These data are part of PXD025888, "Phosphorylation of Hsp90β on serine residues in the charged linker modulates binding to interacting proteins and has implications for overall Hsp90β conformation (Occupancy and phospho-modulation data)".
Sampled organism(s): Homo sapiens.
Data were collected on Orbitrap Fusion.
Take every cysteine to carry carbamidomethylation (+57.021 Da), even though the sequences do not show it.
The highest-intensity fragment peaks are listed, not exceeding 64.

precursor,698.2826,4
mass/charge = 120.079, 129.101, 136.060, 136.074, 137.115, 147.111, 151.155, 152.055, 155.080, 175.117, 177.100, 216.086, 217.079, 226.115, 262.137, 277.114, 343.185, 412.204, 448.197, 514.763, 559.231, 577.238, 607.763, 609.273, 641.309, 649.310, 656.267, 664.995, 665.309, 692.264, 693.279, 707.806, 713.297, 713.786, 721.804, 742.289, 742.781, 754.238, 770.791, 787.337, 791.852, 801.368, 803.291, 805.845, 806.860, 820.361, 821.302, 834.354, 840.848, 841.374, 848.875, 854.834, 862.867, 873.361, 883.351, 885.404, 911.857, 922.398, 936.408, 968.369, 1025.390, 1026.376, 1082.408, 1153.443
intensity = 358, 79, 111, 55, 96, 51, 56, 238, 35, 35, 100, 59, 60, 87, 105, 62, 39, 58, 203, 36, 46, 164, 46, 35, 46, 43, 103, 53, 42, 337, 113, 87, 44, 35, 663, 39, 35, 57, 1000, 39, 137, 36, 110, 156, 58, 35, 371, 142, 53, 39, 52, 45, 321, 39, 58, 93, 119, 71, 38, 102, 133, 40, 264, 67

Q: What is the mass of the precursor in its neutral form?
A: M = (m/z − 1.00728) × 4 = 2789.101 Da.

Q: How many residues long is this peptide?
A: Peptide length = 25 residues.

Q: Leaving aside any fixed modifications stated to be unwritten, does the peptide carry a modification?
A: Yes. To be listed: phosphorylation on S3.

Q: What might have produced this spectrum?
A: RWS[+79.9663]EDCRLEGGGGPAGGFEDEGEDK
Match probability: 99%

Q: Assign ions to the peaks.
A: 120.079 [Imm-F]; 129.101 [y(1)-H2O]; 147.111 [y(1)]; 155.080 [internal GP]; 216.086 [y(4)-NH3(2+)]; 226.115 [internal GPA]; 262.137 [y(2)]; 277.114 [internal FE]; 343.185 [b(2)]; 412.204 [b(3)-H3PO4]; 448.197 [y(4)]; 559.231 [y(5)-H2O]; 577.238 [y(5)]; 607.763 [b(9)-H3PO4(2+)]; 656.267 [b(5)-H3PO4]; 692.264 [y(6)]; 721.804 [b(13)-H3PO4(2+)]; 742.289 [b(12)(2+)]; 742.781 [b(12)(2+)+i]; 754.238 [b(5)]; 770.791 [b(13)(2+)]; 803.291 [y(7)-H2O]; 805.845 [b(15)-H3PO4(2+)]; 821.302 [y(7)]; 834.354 [b(16)-H3PO4(2+)]; 854.834 [b(15)(2+)]; 862.867 [b(17)-H3PO4(2+)]; 883.351 [b(16)(2+)]; 911.857 [b(17)(2+)]; 936.408 [b(18)-H3PO4(2+)]; 968.369 [y(8)]; 1025.390 [y(9)]; 1026.376 [y(9)+i]; 1082.408 [y(10)]; 1153.443 [y(11)]

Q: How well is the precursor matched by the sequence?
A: -0.4 ppm, based on a calculated m/z of 698.2829.

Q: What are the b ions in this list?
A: b2, b5, b12, b13, b15, b16 and b17.

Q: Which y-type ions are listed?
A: y1, y2, y4, y5, y6, y7, y8, y9, y10 and y11.